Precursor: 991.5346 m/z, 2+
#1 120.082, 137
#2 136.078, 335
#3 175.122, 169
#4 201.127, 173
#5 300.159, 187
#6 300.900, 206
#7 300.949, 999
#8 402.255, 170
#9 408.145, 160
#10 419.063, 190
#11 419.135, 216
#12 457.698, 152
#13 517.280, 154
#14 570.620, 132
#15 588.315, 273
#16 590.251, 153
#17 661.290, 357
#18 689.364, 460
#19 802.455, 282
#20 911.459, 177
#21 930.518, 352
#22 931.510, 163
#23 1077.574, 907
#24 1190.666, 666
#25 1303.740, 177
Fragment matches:
- y1+, 175.122
- y3+, 402.255
- y4+, 517.280
- y5+, 588.315
- y6+, 689.364
- y7+, 802.455
- y8+, 930.518
- y9+, 1077.574
- y10+, 1190.666
- y11+, 1303.740
- b2+, 201.127
- b5-H2O+, 590.251
- b6-H2O+, 661.290
- internal DAL, 300.159
- internal YED, 408.145
- imm(F), 120.082
- imm(Y), 136.078
Best hit: SIYEDALLFQLTADLNR - highly likely
Modified residues: none; Chemical formula: C89H140N22O29; Monoisotopic mass: 1981.0157 Da; Precursor mass error: +19.7 ppm; Cleavages seen: 11 of 16; Neutral mass: 1981.055 Da; Order taken from the database: S1-I2, Y3-A6, L15-N16

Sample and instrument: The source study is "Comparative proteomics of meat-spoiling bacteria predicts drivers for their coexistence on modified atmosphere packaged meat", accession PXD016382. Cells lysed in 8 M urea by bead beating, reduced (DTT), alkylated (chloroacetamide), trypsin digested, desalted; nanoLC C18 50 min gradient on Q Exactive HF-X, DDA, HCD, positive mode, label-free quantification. Sample conditions: material: bacterial cells; medium: meat simulation medium; time: exponential growth phase. The peptides come from proteins digested with trypsin. MS/MS on Q Exactive HF-X, fragmentation by HCD.